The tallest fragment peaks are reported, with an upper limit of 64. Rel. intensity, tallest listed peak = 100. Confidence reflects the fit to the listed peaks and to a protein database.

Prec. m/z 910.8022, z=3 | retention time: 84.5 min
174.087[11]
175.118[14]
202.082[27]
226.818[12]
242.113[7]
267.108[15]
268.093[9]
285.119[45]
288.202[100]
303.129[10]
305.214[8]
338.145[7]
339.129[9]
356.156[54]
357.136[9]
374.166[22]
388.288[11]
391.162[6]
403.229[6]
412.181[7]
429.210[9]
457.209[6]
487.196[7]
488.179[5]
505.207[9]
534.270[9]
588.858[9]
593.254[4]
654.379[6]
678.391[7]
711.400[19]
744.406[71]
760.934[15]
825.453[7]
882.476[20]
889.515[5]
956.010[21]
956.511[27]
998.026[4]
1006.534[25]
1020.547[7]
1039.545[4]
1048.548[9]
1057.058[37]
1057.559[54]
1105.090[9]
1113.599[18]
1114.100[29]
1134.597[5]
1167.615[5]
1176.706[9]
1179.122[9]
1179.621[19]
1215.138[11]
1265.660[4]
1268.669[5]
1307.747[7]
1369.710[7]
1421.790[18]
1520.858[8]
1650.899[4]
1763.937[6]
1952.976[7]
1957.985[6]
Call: NSTAMLTTFNEVNMK(+304.21)PIMDLR - 0.99
Modifications: a TMTpro tag on K15 | Calculated mass: 2729.3875 Da | Mass error: -1.0 ppm | Share of listed intensity explained: 83% | Observed mass: 2729.385 Da
Peak labels: 175.118 -> y1+; 288.202 -> y2+; 403.229 -> y3+; 534.270 -> y4+; 744.406 -> y6+; 1176.706 -> y7+; 588.858 -> y7++; 1307.747 -> y8+; 654.379 -> y8++; 1421.790 -> y9+; 711.400 -> y9++; 1520.858 -> y10+; 760.934 -> y10++; 825.453 -> y11++; 1763.937 -> y12+; 882.476 -> y12++; 956.010 -> y13++; 1006.534 -> y14++; 1057.058 -> y15++; 1113.599 -> y16++; 1179.122 -> y17++; 202.082 -> b2+; 303.129 -> b3+; 374.166 -> b4+; 505.207 -> b5+; 998.026 -> y14-NH3++; 1048.548 -> y15-NH3++; 1105.090 -> y16-NH3++; 285.119 -> b3-H2O+; 356.156 -> b4-H2O+; 357.136 -> b4-NH3+; 487.196 -> b5-H2O+; 488.179 -> b5-NH3+; 174.087 -> a2+; 391.162 -> internal FNE; 457.209 -> internal PIMD; 678.391 -> internal NMK(+304.21); 305.214 -> cleaved tag; 956.511 -> y13++ M+1; 1057.559 -> y15++ M+1; 1114.100 -> y16++ M+1; 1179.621 -> y17++ M+1

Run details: Cleavage enzyme: trypsin. The instrument used was Orbitrap Fusion Lumos.